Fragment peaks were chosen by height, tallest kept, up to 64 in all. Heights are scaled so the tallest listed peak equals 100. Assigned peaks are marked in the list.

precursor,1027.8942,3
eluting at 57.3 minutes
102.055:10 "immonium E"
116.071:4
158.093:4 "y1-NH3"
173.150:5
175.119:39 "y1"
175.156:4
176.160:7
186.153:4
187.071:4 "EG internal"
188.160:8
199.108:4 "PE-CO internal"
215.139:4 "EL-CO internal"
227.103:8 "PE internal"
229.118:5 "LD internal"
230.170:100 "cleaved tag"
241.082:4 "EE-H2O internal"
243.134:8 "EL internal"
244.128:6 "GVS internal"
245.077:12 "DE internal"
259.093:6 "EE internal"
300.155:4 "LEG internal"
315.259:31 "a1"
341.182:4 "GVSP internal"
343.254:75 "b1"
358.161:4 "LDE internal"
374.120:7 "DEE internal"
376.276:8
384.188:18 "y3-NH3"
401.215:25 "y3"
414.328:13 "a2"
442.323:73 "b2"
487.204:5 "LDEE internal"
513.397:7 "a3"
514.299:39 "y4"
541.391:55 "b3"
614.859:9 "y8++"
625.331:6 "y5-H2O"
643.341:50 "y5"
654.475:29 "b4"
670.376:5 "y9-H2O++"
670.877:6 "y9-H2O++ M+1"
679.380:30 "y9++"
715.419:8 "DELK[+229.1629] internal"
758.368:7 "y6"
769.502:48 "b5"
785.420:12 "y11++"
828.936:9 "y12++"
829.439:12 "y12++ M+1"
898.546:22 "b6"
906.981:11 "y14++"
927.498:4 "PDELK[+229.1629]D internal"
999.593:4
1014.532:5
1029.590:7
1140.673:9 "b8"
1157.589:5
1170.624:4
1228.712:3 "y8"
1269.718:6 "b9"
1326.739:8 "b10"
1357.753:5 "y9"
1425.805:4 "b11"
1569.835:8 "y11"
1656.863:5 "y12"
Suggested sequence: [+229.1629]-LVVLDEELEGVSPDELK[+229.1629]DELPER [99%]
Mods: a TMT 6/10/11-plex tag on the N-terminus and a TMT 6/10/11-plex tag on K17; Elemental formula: C130[13C]8H227N29[15N]2O47; Precursor error: +2.4 ppm; Bonds covered: 18 of 22; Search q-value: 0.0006; Order not shown by the fragments: E7-L8, P13-D14, L16-K17, P21-E22

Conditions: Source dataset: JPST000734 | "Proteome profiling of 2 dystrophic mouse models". Sample species: Mus musculus. Recorded for this sample: strain: C57BL/6 background; material: tibialis anterior muscle; health: mixed: healthy and Duchenne muscular dystrophy models; time: 80 weeks of age; multiplexed genotypes: wild type, mdx, mdx52 (3 mice each); fraction: IEF fraction 09. Digested with trypsin. Fragment spectra were generated by HCD and measured on Q Exactive.